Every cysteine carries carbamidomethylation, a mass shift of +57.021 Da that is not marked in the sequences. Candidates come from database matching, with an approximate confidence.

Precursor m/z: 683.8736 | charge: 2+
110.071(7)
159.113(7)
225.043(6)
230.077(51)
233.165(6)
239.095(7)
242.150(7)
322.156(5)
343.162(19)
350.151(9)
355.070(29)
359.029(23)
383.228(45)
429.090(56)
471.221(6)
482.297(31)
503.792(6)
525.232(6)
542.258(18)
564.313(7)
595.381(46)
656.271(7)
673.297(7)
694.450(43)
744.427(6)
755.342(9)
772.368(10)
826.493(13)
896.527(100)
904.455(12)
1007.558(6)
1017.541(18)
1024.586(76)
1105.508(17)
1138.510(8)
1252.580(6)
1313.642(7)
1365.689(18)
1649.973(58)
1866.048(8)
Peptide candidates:
- DNIQAMVIVPTR(+10) (0.99)
Modified residues: a heavy SILAC label on R12
Formula: C52[13C]6H101N13[15N]4O18S
Share of listed intensity explained: 60%
Bonds covered: 8 of 11
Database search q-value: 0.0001
Organism: Homo sapiens
Measured neutral mass: 1365.733 Da
Stretches of unproven order: D1-N2, P10-R12
Fragment matches:
230.077  b2+
242.150  internal-IQ
343.162  b3+
383.228  y3+
471.221  b4+
482.297  y4+
503.792  y9-H2O++
525.232  b5-NH3+
542.258  b5+
595.381  y5+
656.271  b6-NH3+
673.297  b6+
694.450  y6+
755.342  b7-NH3+
772.368  b7+
896.527  y8+
1007.558  y9-NH3+
1024.586  y9+

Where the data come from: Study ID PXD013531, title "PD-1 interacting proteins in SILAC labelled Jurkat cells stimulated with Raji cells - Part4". The origin of the sample is Homo sapiens. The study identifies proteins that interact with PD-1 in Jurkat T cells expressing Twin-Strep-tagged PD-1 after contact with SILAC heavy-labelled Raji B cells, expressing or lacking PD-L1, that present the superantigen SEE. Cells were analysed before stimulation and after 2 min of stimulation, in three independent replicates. Sample conditions: strain: Jurkat T cells with heavy-labelled Raji B cells; material: PD-1-OST affinity-purified complexes from cell lysate; extract: Strep-Tactin affinity purification. Proteolytic enzyme: trypsin. Data acquired on Orbitrap Fusion Lumos. The software merged each recognised isotope cluster into one peak at charge 1.